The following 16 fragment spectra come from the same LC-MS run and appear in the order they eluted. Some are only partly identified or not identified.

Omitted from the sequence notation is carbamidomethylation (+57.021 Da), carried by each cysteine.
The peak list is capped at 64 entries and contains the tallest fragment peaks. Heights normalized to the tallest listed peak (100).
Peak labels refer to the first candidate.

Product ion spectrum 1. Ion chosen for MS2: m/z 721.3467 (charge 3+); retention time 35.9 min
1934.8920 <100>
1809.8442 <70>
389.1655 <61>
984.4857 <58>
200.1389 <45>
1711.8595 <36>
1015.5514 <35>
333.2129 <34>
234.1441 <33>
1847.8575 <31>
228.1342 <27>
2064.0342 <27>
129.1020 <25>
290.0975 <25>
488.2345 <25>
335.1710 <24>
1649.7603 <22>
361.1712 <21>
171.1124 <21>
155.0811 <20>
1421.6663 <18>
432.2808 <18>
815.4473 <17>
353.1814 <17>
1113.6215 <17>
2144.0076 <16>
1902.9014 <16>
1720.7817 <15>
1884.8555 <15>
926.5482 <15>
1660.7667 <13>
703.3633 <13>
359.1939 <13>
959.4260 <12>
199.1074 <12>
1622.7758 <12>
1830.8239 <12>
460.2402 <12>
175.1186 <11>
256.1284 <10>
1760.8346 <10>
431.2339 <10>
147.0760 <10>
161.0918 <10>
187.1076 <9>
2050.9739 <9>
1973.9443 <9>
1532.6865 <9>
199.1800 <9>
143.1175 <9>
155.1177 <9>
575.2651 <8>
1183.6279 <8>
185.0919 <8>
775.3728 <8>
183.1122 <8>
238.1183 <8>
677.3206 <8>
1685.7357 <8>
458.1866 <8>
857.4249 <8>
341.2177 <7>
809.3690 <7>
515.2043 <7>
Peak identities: {"175.1186": "y1", "200.1389": "a2", "228.1342": "b2", "431.2339": "y4", "809.3690": "b15^2+", "959.4260": "y18-17^2+", "1015.5514": "y9", "1760.8346": "y16", "1830.8239": "y17-17", "1847.8575": "y17", "1934.8920": "y18"}
Peptide matches:
* NLSSTTDDESPKLTQNGAQR, probability 90%

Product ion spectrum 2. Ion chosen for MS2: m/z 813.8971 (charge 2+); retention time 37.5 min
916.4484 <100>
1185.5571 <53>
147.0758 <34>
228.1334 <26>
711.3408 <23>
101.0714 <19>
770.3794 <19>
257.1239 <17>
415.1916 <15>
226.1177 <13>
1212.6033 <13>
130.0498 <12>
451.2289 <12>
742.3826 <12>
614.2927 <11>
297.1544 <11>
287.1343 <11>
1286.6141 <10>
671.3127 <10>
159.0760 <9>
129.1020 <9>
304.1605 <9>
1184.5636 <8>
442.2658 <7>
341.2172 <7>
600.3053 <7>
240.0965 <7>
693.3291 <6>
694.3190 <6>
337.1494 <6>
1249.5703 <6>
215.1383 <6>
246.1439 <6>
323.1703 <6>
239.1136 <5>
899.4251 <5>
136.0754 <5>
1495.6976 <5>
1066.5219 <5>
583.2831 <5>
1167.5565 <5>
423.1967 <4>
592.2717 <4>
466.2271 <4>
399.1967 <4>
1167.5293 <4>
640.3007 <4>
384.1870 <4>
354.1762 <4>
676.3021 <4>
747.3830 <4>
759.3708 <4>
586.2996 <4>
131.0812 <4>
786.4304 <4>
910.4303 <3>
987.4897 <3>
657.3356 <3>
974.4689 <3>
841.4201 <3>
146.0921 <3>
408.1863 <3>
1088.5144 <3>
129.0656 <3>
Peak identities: {"101.0714": "imm Q", "129.0656": "y1-18", "130.0498": "y1-17", "131.0812": "a2", "136.0754": "imm Y", "147.0758": "y1", "159.0760": "b2", "226.1177": "QP internal", "228.1334": "y2-18", "246.1439": "y2", "257.1239": "QQ internal", "287.1343": "b3", "297.1544": "PQA internal", "323.1703": "PPQ internal", "354.1762": "QQP internal", "415.1916": "b4", "451.2289": "PPQQ internal", "466.2271": "y4", "614.2927": "PPQQY internal", "640.3007": "b6", "671.3127": "PPQQYG internal", "693.3291": "b7-18", "694.3190": "b7-17", "711.3408": "b7", "899.4251": "y8-17", "916.4484": "y8", "987.4897": "y9", "1212.6033": "y11"}
Peptide matches:
* SAQQPQAPPQQYGVQ, probability 99%

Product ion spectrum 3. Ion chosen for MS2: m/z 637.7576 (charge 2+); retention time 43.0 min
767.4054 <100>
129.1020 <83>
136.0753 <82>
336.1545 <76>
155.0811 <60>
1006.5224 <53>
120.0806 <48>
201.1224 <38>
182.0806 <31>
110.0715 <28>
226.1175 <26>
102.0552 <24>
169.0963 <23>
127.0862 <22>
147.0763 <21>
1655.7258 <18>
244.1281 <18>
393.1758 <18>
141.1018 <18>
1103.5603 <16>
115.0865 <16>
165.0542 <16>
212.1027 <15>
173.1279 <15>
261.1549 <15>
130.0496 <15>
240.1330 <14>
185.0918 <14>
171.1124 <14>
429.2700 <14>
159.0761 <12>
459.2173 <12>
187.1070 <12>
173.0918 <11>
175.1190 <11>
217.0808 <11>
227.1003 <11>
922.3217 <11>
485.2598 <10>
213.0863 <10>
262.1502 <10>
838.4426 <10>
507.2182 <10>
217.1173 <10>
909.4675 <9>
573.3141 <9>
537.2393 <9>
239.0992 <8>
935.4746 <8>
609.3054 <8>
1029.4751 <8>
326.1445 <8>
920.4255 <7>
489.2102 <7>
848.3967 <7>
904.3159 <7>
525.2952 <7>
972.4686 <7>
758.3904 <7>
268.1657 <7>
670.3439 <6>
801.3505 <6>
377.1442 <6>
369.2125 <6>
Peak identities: {"120.0806": "imm F", "136.0753": "imm Y", "182.0806": "y1", "212.1027": "GGP internal", "239.0992": "y2", "336.1545": "y3", "377.1442": "b4", "393.1758": "y4", "507.2182": "y6", "922.3217": "b11-17"}
Peptide matches:
* FGGDGGNYGGGPGY, probability 90%

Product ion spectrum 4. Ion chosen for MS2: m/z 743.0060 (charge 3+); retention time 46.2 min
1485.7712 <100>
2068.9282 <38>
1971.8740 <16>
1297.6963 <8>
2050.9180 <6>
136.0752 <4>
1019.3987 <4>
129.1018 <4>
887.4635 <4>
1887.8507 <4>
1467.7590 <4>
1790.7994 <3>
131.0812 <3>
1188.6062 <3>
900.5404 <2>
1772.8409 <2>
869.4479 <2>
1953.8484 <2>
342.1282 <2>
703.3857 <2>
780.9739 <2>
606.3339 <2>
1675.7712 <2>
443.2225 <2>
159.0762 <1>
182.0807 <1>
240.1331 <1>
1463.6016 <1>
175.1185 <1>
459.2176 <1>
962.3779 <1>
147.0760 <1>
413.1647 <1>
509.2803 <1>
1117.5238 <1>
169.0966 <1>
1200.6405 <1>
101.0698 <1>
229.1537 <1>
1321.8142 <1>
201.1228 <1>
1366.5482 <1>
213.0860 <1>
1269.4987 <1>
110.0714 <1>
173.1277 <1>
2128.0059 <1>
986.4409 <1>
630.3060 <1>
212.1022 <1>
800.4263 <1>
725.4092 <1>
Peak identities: {"131.0812": "a2", "136.0752": "imm Y", "159.0762": "b2", "182.0807": "y1", "509.2803": "PPTRG internal", "606.3339": "PPTRGP internal", "962.3779": "y8", "986.4409": "y18^2+", "1019.3987": "y9", "1269.4987": "y11", "1366.5482": "y12", "1463.6016": "y13", "1953.8484": "y18-18", "1971.8740": "y18", "2050.9180": "y19-18", "2068.9282": "y19"}
Peptide matches:
* SAPPTRGPPPSYGGSSRYDDY, probability 90%

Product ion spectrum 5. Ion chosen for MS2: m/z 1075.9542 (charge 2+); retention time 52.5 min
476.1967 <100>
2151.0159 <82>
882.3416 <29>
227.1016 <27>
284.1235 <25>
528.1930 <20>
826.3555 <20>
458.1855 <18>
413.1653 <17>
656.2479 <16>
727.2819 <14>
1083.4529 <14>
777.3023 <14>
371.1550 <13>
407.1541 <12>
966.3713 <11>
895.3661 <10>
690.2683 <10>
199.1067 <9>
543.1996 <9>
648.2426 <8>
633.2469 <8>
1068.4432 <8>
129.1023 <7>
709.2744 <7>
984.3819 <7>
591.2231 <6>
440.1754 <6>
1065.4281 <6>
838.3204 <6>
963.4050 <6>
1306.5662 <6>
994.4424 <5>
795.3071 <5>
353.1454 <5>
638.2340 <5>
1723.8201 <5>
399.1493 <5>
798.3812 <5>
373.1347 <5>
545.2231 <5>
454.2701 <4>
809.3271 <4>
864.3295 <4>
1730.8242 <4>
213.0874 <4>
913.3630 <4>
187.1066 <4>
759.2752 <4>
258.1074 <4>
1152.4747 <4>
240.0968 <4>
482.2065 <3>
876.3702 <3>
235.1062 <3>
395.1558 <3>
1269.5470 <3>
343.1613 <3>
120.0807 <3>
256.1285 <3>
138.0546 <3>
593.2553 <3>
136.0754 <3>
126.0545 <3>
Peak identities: {"120.0807": "imm F", "240.0968": "b2-18", "258.1074": "b2", "284.1235": "PGE internal", "371.1550": "PEGS internal", "373.1347": "EDQ internal", "395.1558": "b4-17", "399.1493": "GDPE internal", "407.1541": "SFGD internal", "413.1653": "PGEE internal", "458.1855": "y5-18", "476.1967": "y5", "528.1930": "PGEED internal", "591.2231": "y6", "648.2426": "y7", "656.2479": "PGEEDQ internal", "777.3023": "y8-18", "795.3071": "y8", "864.3295": "y9-18", "882.3416": "y9", "963.4050": "y10-18", "966.3713": "b9-18", "984.3819": "b9", "1068.4432": "y11", "1083.4529": "b10", "1152.4747": "b11-18", "1269.5470": "b12"}
Peptide matches:
* EQPGEEDQAVSVSFGDPEGSS, probability 85%
* EQPGEDEQAVSVSFGDPEGSS, probability 5%
These differ by one swap of neighbours.

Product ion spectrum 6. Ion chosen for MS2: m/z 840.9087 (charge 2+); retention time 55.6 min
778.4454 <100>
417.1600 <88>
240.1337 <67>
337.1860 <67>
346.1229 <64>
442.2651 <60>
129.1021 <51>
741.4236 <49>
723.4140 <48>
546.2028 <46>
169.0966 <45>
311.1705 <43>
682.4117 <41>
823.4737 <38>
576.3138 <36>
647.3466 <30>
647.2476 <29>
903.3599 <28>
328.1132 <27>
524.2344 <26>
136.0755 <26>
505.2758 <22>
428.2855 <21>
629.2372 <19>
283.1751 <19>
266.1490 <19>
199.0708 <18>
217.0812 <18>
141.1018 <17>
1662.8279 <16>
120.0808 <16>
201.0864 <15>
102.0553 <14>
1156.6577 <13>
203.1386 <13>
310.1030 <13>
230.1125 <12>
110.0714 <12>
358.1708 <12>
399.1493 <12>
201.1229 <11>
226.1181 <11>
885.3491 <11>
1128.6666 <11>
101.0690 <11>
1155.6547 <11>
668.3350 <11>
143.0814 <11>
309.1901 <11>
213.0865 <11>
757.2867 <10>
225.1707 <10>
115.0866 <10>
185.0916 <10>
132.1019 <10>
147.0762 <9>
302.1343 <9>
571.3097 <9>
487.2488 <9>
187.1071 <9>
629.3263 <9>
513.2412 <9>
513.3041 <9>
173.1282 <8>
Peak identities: {"101.0690": "imm Q", "102.0553": "a1", "132.1019": "y1", "199.0708": "b2-18", "203.1386": "y2", "217.0812": "b2", "240.1337": "PAA internal", "266.1490": "PPA internal", "302.1343": "AET internal", "311.1705": "AAPA internal", "328.1132": "b3-18", "337.1860": "PPAA internal", "346.1229": "b3", "358.1708": "TQQ internal", "399.1493": "b4-18", "417.1600": "b4", "442.2651": "y5", "505.2758": "PPAAPA internal", "513.3041": "y6", "546.2028": "b5", "629.2372": "b6-18", "647.2476": "b6", "778.4454": "y9", "885.3491": "b8-18", "903.3599": "b8"}
Peptide matches:
* (+42.01)-SSEAETQQPPAAPAAAL, probability 99%

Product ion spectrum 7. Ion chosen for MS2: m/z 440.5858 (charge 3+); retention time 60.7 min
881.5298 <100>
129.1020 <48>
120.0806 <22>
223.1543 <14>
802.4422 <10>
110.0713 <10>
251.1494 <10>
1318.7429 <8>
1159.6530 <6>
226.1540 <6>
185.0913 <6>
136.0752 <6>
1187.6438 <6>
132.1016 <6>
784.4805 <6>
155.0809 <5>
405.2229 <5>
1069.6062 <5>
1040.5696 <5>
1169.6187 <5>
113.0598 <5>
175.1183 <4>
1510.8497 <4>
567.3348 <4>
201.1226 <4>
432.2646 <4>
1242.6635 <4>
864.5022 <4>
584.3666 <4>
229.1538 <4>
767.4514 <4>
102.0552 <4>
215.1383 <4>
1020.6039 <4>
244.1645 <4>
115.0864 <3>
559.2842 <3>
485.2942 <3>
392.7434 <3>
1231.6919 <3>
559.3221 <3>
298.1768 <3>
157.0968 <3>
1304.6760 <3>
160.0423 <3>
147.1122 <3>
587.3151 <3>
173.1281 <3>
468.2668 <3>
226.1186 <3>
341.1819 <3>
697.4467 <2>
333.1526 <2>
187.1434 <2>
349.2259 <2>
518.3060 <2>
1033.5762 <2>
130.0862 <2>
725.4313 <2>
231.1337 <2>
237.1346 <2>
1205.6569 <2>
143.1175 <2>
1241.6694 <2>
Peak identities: {"110.0713": "imm H", "120.0806": "imm F", "129.1020": "y1-18", "130.0862": "y1-17", "147.1122": "y1", "223.1543": "a2", "226.1540": "y2-18", "244.1645": "y2", "251.1494": "b2", "341.1819": "PDK internal", "405.2229": "b4", "518.3060": "b5", "559.2842": "PDKAF internal", "802.4422": "y7", "1069.6062": "y10"}
Peptide matches:
* HIPGLPDKAFPK, probability 90%

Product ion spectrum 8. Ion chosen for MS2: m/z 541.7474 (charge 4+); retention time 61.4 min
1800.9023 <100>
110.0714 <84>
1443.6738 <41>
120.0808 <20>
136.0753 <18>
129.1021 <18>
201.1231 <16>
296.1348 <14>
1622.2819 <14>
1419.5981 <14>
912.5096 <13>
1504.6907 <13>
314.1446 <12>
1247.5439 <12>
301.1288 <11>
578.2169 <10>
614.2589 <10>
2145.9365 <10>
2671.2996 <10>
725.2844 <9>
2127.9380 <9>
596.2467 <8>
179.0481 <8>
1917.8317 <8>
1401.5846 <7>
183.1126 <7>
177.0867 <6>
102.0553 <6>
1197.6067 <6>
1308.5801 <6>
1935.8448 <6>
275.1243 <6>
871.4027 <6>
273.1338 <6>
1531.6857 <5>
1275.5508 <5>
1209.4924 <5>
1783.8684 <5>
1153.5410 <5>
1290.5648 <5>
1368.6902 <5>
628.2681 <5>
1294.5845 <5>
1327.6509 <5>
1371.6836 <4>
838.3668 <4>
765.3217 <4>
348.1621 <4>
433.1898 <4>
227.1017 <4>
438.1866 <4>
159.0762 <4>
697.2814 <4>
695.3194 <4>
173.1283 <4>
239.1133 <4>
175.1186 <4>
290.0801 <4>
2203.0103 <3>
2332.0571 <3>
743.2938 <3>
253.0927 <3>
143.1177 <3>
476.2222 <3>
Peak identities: {"102.0553": "a1", "110.0714": "imm H", "120.0808": "imm F", "136.0753": "imm Y", "159.0762": "y2-18", "177.0867": "y2", "201.1231": "a2", "239.1133": "HT internal", "253.0927": "HD internal", "273.1338": "HY-28 internal", "275.1243": "HH internal", "296.1348": "y3-18", "301.1288": "HY internal", "314.1446": "y3", "348.1621": "b3-18", "433.1898": "y4-18", "438.1866": "HYH internal", "578.2169": "b5-18", "725.2844": "b6-18", "743.2938": "b6", "838.3668": "b7-18", "871.4027": "y8", "1275.5508": "b10-18", "1290.5648": "y11-18", "1308.5801": "y11", "1419.5981": "b12-18", "1917.8317": "y16-18", "1935.8448": "y16"}
Peptide matches:
* EVHDDFLHYHSGIYHHTG, probability 90%

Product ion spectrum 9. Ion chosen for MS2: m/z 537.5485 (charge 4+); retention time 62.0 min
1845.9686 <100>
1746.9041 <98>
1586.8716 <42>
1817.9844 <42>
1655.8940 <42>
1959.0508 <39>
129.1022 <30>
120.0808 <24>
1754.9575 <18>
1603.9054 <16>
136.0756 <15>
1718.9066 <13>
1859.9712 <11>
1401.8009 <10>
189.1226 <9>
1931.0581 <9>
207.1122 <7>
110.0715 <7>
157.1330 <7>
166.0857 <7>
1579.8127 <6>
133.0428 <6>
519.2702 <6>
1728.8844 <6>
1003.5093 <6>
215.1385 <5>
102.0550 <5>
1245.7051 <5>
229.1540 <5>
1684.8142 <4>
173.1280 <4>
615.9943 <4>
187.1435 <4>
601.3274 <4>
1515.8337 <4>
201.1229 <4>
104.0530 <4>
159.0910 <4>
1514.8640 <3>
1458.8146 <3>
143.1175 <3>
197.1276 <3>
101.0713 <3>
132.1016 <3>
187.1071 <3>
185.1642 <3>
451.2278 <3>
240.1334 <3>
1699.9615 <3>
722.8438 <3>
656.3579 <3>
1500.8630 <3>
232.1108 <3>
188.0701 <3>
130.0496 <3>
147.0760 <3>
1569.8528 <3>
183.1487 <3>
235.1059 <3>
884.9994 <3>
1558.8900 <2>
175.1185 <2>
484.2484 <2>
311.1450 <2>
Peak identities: {"102.0550": "imm E", "120.0808": "imm F", "133.0428": "imm C(cam)", "189.1226": "y2", "207.1122": "a2", "235.1059": "b2", "615.9943": "b17^3+", "1245.7051": "b10", "1401.8009": "b12", "1458.8146": "b13", "1515.8337": "b14", "1569.8528": "b15-17", "1586.8716": "b15", "1718.9066": "a16", "1728.8844": "b16-18", "1746.9041": "b16", "1817.9844": "a17", "1845.9686": "b17", "1931.0581": "a18", "1959.0508": "b18"}
Peptide matches:
* FSRRAEEKIKGVGGACVLVA, probability 90%

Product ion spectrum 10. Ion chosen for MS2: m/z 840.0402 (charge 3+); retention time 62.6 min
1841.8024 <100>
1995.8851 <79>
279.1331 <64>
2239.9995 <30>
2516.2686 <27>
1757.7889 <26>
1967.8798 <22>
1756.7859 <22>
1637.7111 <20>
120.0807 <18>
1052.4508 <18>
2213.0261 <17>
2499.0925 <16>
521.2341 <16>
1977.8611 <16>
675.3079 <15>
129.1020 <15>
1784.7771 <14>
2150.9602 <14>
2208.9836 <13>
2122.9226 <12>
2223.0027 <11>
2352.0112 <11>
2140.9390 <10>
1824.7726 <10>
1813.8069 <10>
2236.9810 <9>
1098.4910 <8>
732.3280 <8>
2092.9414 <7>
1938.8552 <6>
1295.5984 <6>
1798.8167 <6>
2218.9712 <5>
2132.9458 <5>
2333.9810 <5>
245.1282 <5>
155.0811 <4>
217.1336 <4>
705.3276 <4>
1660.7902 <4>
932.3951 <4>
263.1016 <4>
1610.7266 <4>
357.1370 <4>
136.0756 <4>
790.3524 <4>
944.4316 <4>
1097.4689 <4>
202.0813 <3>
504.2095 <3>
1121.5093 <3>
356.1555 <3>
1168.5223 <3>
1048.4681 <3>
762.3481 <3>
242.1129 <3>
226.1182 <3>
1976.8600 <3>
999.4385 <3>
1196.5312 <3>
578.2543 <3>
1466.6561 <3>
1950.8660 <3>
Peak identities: {"120.0807": "imm F", "136.0756": "imm Y", "217.1336": "a2", "245.1282": "b2", "279.1331": "y2", "932.3951": "b8", "1097.4689": "y9", "2122.9226": "b19-18", "2140.9390": "b19", "2239.9995": "b20"}
Peptide matches:
* FPVDDDDKIVGGYTCQENSVPY, probability 60%
* something else, probability 40%

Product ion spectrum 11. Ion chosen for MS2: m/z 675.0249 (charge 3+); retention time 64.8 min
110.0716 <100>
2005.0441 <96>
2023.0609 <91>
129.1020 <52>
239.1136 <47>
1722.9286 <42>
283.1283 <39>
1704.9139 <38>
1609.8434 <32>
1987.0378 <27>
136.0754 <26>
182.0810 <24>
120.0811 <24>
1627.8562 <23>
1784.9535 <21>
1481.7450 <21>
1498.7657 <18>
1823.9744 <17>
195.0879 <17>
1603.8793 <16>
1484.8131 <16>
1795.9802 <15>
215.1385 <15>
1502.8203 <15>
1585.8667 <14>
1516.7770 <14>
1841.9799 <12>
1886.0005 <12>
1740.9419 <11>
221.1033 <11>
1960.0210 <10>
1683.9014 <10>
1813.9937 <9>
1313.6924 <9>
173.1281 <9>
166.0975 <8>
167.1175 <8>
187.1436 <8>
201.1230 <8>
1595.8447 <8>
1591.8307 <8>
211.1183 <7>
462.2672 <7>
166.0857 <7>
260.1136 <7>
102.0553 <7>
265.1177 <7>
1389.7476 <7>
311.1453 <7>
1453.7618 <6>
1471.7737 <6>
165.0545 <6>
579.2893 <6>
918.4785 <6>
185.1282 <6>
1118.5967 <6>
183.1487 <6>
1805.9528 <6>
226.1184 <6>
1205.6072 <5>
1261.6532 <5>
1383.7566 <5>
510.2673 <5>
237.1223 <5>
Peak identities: {"102.0553": "imm E", "110.0716": "imm H", "136.0754": "imm Y", "173.1281": "LS-28 internal", "182.0810": "y1", "187.1436": "LT-28 internal", "201.1230": "LS internal", "211.1183": "a2", "215.1385": "LT internal", "221.1033": "b2-18", "239.1136": "b2", "265.1177": "y2-18", "283.1283": "y2", "510.2673": "b5", "579.2893": "b6-18", "1205.6072": "b11-18", "1313.6924": "y10", "1481.7450": "b13-18", "1609.8434": "b14-18", "1627.8562": "b14", "1683.9014": "y14", "1722.9286": "b15-18", "1740.9419": "b15", "1784.9535": "y15", "1813.9937": "a16", "1823.9744": "b16-18", "1841.9799": "b16", "1886.0005": "y16", "2023.0609": "p"}
Peptide matches:
* HTTGLSLNNERLYKLTY, probability 99%

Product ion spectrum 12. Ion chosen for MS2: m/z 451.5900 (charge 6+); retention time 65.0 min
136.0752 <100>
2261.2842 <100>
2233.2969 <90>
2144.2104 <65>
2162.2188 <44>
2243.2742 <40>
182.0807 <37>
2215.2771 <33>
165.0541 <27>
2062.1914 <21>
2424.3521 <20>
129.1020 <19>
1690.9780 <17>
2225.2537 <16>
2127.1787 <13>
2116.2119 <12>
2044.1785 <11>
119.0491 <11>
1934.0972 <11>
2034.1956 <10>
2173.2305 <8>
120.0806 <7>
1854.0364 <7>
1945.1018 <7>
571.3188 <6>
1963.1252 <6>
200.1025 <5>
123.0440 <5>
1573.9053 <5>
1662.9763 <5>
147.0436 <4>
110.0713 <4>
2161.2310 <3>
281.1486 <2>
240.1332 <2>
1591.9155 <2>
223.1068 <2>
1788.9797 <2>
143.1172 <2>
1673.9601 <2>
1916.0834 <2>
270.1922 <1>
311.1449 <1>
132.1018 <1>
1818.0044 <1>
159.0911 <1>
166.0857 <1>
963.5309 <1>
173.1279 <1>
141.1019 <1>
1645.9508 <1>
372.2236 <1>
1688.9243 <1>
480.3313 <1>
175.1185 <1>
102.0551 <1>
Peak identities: {"102.0551": "imm E", "136.0752": "imm Y", "182.0807": "y1", "200.1025": "b2", "281.1486": "y2", "372.2236": "KKD internal", "571.3188": "b5", "2144.2104": "b18-18", "2162.2188": "b18", "2233.2969": "a19", "2243.2742": "b19-18", "2261.2842": "b19", "2424.3521": "b20"}
Peptide matches:
* AQKKDGKKRKRSRKESYSVYVY, probability 90%

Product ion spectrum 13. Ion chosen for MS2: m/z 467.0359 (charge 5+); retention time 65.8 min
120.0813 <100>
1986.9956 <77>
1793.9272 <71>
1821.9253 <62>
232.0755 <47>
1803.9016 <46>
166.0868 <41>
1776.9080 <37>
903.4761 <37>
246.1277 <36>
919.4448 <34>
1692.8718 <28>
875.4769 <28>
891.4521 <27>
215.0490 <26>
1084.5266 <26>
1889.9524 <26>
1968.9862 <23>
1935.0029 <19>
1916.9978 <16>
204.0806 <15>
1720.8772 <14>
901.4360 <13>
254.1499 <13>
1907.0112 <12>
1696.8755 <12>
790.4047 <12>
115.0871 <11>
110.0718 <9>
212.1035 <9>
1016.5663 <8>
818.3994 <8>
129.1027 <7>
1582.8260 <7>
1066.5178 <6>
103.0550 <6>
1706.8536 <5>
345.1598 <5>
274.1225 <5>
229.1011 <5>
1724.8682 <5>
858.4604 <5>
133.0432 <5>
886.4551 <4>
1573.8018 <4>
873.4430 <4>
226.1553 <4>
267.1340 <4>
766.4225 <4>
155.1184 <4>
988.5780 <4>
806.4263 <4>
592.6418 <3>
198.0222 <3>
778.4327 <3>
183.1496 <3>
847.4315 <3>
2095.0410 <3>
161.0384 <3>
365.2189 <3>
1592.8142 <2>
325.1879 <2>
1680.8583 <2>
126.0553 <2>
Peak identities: {"110.0718": "imm H", "120.0813": "imm F", "133.0432": "imm C(cam)", "166.0868": "y1", "204.0806": "a2", "232.0755": "b2", "267.1340": "y2", "325.1879": "LPN internal", "345.1598": "b3", "592.6418": "y14^3+", "818.3994": "PKERCF internal", "1066.5178": "y8-18", "1084.5266": "y8", "1889.9524": "y15", "1968.9862": "y16-18", "1986.9956": "y16"}
Peptide matches:
* ACLPNLERVGHPKERCFTF, probability 90%

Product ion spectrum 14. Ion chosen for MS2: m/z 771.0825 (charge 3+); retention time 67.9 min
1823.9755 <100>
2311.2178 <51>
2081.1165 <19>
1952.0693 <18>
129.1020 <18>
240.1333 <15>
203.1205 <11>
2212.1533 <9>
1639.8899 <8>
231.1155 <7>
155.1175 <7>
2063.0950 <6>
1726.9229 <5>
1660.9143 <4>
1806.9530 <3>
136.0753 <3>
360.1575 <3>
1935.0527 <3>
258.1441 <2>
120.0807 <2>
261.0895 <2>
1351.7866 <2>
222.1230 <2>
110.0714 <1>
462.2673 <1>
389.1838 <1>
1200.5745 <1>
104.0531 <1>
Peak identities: {"104.0531": "imm M", "120.0807": "imm F", "136.0753": "imm Y", "203.1205": "a2", "231.1155": "b2", "240.1333": "EK-18 internal", "258.1441": "EK internal", "261.0895": "ME internal", "360.1575": "b3", "389.1838": "MEK internal", "1200.5745": "y9-17", "1639.8899": "y13", "1726.9229": "y14", "1806.9530": "y15-17", "1823.9755": "y15", "1935.0527": "y16-17", "1952.0693": "y16", "2063.0950": "y17-18", "2081.1165": "y17", "2212.1533": "y18", "2311.2178": "p"}
Peptide matches:
* VMEKPSPLLVGREFVRQYY, probability 90%

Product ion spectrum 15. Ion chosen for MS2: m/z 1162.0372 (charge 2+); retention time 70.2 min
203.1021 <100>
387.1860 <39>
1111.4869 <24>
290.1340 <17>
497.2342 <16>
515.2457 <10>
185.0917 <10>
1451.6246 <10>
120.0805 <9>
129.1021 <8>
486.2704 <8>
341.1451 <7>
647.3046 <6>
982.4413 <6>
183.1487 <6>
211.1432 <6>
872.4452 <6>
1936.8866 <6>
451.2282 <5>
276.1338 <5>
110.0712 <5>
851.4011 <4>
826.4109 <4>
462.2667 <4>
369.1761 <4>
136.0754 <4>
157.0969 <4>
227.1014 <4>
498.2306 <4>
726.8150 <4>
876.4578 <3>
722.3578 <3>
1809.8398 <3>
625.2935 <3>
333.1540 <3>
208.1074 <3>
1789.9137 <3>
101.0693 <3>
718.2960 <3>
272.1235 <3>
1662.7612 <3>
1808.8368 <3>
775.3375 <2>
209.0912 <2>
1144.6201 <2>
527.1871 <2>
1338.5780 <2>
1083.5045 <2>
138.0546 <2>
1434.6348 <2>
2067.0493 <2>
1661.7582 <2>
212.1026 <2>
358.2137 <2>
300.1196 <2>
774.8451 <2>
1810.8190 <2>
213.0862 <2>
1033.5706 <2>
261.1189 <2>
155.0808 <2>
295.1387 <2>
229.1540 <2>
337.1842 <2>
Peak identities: {"101.0693": "imm Q", "110.0712": "imm H", "120.0805": "imm F", "183.1487": "PL-28 internal", "185.0917": "y2-18", "203.1021": "y2", "209.0912": "EP-18 internal", "211.1432": "PL internal", "212.1026": "NP internal", "227.1014": "EP internal", "272.1235": "y3-18", "276.1338": "FQ internal", "290.1340": "y3", "341.1451": "PEN internal", "358.2137": "PLF internal", "369.1761": "y4-18", "387.1860": "y4", "486.2704": "PLFQ internal", "497.2342": "y5-18", "515.2457": "y5", "527.1871": "HEME internal", "722.3578": "b6", "774.8451": "b13^2+", "851.4011": "b7", "872.4452": "y8", "982.4413": "b8", "1111.4869": "b9", "1451.6246": "b12", "1661.7582": "b14", "1662.7612": "b14 iso1", "1808.8368": "b15", "1809.8398": "b15 iso1", "1936.8866": "b16"}
Peptide matches:
* ILDGWHEMEPENPLFQPSPS, probability 99%

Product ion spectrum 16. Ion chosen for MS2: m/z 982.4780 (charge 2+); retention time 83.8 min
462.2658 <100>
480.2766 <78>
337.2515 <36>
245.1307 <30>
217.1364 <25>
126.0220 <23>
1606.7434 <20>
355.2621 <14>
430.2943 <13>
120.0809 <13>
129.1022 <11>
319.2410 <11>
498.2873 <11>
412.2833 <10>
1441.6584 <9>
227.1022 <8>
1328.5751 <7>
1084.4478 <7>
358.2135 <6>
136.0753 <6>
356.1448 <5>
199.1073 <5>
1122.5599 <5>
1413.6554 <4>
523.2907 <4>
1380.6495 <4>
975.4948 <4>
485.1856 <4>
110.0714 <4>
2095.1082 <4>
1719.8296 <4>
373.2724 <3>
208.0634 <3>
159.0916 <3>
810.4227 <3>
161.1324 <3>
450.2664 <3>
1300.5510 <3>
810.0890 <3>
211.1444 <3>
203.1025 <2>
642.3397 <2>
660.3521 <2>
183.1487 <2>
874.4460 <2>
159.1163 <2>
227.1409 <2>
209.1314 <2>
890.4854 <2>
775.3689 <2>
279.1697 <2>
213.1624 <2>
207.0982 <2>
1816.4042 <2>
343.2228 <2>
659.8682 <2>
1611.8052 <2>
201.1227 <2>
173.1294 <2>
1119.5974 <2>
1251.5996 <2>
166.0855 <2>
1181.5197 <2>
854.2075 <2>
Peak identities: {"110.0714": "imm H", "120.0809": "imm F", "166.0855": "y1", "217.1364": "a2", "245.1307": "b2", "279.1697": "y2", "356.1448": "PEE internal", "358.2135": "b3", "485.1856": "PEEE internal", "523.2907": "y4", "660.3521": "y5", "775.3689": "y6", "874.4460": "y7", "975.4948": "y8", "1122.5599": "y9", "1251.5996": "y10", "1380.6495": "y11", "1441.6584": "b12", "1606.7434": "y13", "1719.8296": "y14"}
Peptide matches:
* MLLPEEEFTVDHPFIF, probability 99%

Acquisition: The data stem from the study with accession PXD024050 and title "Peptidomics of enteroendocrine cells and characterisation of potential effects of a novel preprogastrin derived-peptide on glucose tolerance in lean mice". Derived from Mus musculus. FACS-sorted cells or tissue homogenised in 6 M guanidine HCl, 80% acetonitrile precipitation, HLB µElution SPE, reduction and alkylation; nano-flow LC-MS/MS on Q Exactive Plus, data-dependent acquisition, PEAKS identification. No enzymatic digestion preceded the measurement of these peptides.